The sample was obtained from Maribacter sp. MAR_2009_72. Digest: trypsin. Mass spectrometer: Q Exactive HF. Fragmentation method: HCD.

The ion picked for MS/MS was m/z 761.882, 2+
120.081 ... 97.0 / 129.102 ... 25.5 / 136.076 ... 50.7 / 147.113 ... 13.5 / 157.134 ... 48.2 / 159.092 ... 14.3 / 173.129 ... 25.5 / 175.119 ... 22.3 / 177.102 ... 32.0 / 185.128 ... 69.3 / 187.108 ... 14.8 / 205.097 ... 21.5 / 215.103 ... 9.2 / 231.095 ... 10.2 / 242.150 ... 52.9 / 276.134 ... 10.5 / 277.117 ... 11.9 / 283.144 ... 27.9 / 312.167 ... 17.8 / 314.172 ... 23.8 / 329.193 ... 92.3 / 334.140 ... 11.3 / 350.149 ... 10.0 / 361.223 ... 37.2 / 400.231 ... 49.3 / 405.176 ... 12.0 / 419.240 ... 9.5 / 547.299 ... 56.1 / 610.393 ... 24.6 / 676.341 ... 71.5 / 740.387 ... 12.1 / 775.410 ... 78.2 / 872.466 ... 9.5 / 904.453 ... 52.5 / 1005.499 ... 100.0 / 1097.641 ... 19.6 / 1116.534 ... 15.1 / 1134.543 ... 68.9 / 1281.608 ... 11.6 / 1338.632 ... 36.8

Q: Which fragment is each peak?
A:
175.119  y1
329.193  y3
400.231  y4
547.299  y5
676.341  y6
775.410  y7
904.453  y8
1005.499  y9
1134.543  y10
1281.608  y11
1338.632  y12
185.128  b2
242.150  b3
312.167  y3-17
1116.534  y10-18
157.134  a2
177.102  internal GF-28
205.097  internal GF
276.134  internal AGF
277.117  internal FE
334.140  internal GFE
405.176  internal AGFE
120.081  imm. F

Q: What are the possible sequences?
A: LAGFETEVEFAPGR (very strong)

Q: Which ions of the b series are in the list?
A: b2 and b3.

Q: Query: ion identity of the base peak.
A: mz=1005.499; ion=y9; description=the last 9 residues (TEVEFAPGR), charge 1+

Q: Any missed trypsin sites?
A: It has none.

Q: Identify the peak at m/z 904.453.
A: It is y8 at m/z 904.453: the last 8 residues (EVEFAPGR), charge 1+.